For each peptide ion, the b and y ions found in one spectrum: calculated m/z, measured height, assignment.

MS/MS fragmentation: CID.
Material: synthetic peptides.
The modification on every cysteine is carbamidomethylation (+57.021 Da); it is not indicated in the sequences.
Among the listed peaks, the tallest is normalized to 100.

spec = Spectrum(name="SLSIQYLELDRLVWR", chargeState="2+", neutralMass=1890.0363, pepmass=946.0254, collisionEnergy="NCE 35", mz=np.array([288.155,361.198,401.239,460.267,479.285,529.298,543.806,573.351,600.348,659.854,681.880,692.361,716.396,729.452,745.909,765.930,802.451,805.445,844.479,845.967,858.970,902.509,934.488,957.563,1047.572,1086.605,1162.599,1199.690,1318.700,1362.753,1431.784,1490.811,1530.853,1690.927,1716.932]), abundance=np.array([2,9,2,5,3,3,2,49,6,3,8,7,5,100,7,2,13,4,3,19,4,16,7,8,4,5,13,3,13,1,8,2,32,2,28]), ion=["b3","y2","b4","y3","y7++","b5","y8++","y4","y9++","b11++","y10++","b6","b12++","y5","y11++","b13++","y12++","b7","y6","y13++","b14++","y14++","b8","y7","b9","y8","b10","y9","b11","y10","b12","y11","b13","y13","b14"])

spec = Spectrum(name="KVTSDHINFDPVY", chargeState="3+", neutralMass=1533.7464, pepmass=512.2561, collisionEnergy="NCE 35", mz=np.array([165.113,182.081,579.283,627.809,677.344]), abundance=np.array([8,26,5,15,100]), ion=["b3++","y1","b10++","b11++","b12++"])

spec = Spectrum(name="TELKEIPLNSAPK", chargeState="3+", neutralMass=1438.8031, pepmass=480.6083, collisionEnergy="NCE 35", mz=np.array([231.098,244.166,258.642,315.203,344.182,357.705,363.711,402.235,406.232,420.253,462.774,472.277,484.774,516.278,519.795,548.822,563.311,598.830,601.319,605.364,629.362,669.885,714.403,726.414,811.456,924.540]), abundance=np.array([17,4,2,2,29,15,100,9,17,2,13,2,2,36,4,4,3,2,6,48,12,3,41,32,2,2]), ion=["b2","y2","y5++","y3","b3","b6++","y7++","y4","b7++","y8++","b8++","b4","y9++","y5","b9++","y10++","b10++","b11++","b5","y11++","y6","y12++","b6","y7","b7","b8"])

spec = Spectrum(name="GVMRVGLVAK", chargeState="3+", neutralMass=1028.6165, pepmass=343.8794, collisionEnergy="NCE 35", mz=np.array([157.097,272.157,317.218,357.210,371.750,406.744,430.302,437.271,486.805,487.324]), abundance=np.array([7,2,2,2,2,1,2,100,2,2]), ion=["b2","b5++","y3","b7++","y7++","b8++","y4","y8++","y9++","y5"])

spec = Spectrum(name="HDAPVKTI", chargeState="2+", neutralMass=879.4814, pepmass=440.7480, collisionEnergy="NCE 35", mz=np.array([132.102,211.095,233.150,253.093,279.186,314.705,324.130,324.677,361.245,372.219,375.201,421.183,520.251,557.366,628.403,648.346,743.430,749.394]), abundance=np.array([4,1,42,23,2,1,31,12,17,1,85,2,38,17,23,100,11,6]), ion=["y1","b4++","y2","b2","y5++","y6++","b3","b6++","y3","y7++","b7++","b4","b5","y5","y6","b6","y7","b7"])

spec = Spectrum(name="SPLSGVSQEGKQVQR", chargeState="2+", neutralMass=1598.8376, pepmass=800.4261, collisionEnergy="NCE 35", mz=np.array([298.176,303.178,385.208,402.246,442.230,530.305,541.298,579.815,599.807,608.326,628.330,651.842,658.399,708.384,713.370,715.421,756.389,844.464,885.431,942.453,972.522,1059.554,1070.548,1158.623,1198.606,1215.644,1297.675,1302.676,1415.760,1425.733]), abundance=np.array([7,7,4,11,6,36,14,4,2,15,3,41,9,26,1,53,16,33,12,3,23,100,10,12,9,28,7,26,6,9]), ion=["b3","y2","b4","y3","b5","y4","b6","y10++","b12++","y11++","b7","y12++","y5","y13++","b14++","y6","b8","y7","b9","b10","y8","y9","b11","y10","b12","y11","b13","y12","y13","b14"])

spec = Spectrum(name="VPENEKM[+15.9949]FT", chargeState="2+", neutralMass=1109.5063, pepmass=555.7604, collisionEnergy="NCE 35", mz=np.array([197.128,267.134,326.171,414.169,422.697,440.214,457.700,496.231,506.226,542.264,569.257,671.307,697.352,785.350,844.387,914.392,991.455,1011.445]), abundance=np.array([3,8,6,4,5,7,3,29,100,9,5,2,9,7,6,9,4,2]), ion=["b2","y2","b3","y3","b7++","b4","y7++","b8++","y8++","y4","b5","y5","b6","y6","b7","y7","b8","y8"])

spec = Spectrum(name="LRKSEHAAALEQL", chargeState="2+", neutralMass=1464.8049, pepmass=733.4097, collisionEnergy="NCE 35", mz=np.array([260.160,389.203,398.287,447.251,482.770,485.319,502.287,539.312,573.324,603.833,614.362,644.361,667.862,676.868,715.398,751.421,822.458,852.457,893.495,964.532,1068.532,1077.616,1196.627,1206.659]), abundance=np.array([4,3,3,2,5,2,3,20,4,43,9,6,100,15,45,9,16,6,19,21,1,23,3,20]), ion=["y2","y3","b3","b8++","b9++","b4","y4","b10++","y5","b11++","b5","y6","b12++","y12++","y7","b6","b7","y8","b8","b9","y10","b10","y11","b11"])

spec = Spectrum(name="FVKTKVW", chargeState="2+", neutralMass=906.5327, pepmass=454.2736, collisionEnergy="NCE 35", mz=np.array([205.097,247.144,304.166,331.205,352.229,375.239,380.739,432.261,476.287,533.308,604.382,661.403,703.450,760.472]), abundance=np.array([23,17,10,30,3,4,13,6,4,29,9,100,31,5]), ion=["y1","b2","y2","y5++","b6++","b3","y6++","y3","b4","y4","b5","y5","b6","y6"])

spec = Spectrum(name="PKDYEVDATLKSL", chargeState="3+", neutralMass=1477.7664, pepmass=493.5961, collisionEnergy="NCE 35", mz=np.array([219.134,226.155,230.660,281.184,317.148,341.182,347.229,366.682,374.216,424.195,459.714,460.313,504.245,510.238,561.361,566.780,627.317,630.827,632.398,633.288,674.343,691.364,732.356,747.425,846.493,847.383,918.420,1132.552]), abundance=np.array([13,4,2,10,10,2,19,82,8,100,18,74,2,9,70,5,1,57,54,38,41,4,31,53,4,13,5,5]), ion=["y2","b2","y4++","y5++","b5++","b3","y3","b6++","y7++","b7++","b8++","y4","b4","b9++","y5","b10++","y11++","b11++","y6","b5","b12++","y12++","b6","y7","y8","b7","b8","b10"])

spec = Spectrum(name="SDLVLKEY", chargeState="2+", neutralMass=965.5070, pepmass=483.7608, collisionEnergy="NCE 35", mz=np.array([182.081,203.066,311.124,316.150,328.703,382.731,393.224,415.219,439.219,440.245,528.303,552.303,651.371,656.398,764.455,785.440]), abundance=np.array([28,11,8,38,1,11,24,46,27,6,27,100,45,9,28,50]), ion=["y1","b2","y2","b3","b6++","y6++","b7++","b4","y3","y7++","b5","y4","y5","b6","y6","b7"])